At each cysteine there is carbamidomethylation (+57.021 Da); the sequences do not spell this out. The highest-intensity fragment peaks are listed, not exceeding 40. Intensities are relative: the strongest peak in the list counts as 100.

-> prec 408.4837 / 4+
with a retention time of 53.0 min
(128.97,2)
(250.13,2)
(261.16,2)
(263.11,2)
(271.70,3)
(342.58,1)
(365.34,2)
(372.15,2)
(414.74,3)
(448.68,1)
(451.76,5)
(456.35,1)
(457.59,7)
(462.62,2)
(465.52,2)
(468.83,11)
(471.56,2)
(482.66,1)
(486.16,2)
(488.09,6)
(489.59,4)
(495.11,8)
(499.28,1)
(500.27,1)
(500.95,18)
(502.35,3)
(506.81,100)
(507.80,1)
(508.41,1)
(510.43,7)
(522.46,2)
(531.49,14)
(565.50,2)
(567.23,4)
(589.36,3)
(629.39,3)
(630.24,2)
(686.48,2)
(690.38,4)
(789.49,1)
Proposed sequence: INRDASGKVTSLKLE
Probability: 99%
Modifications: none
Calculated mass: 1629.9050 Da
Cleavages seen: 8 of 14
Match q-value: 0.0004
From protein: Probable glutamate--tRNA ligase, cytoplasmic (gus1, O13775)
Protein's organism: Schizosaccharomyces pombe
Measured neutral mass: 1629.906 Da
Peak annotations: 502.35 [y4]; 589.36 [y5]; 690.38 [y6]; 488.09 [y9²⁺]; 531.49 [y10²⁺]; 567.23 [y11²⁺]; 468.83 [y13³⁺]; 506.81 [y14³⁺]; 250.13 [b4²⁺]; 565.50 [b11²⁺]; 629.39 [a6]; 500.95 [y14-H2O³⁺ or y14-NH3³⁺]

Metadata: Sample source (organism): Schizosaccharomyces pombe OY26. Sample conditions: strain: oy26; material: whole cell lysate; extract: in-gel digest with GluC. Cleavage enzyme: Glu-C. Tandem mass spectra were obtained on LTQ Orbitrap Elite by means of CID fragmentation. Low-resolution MS/MS; allow 0.5 m/z on fragment masses.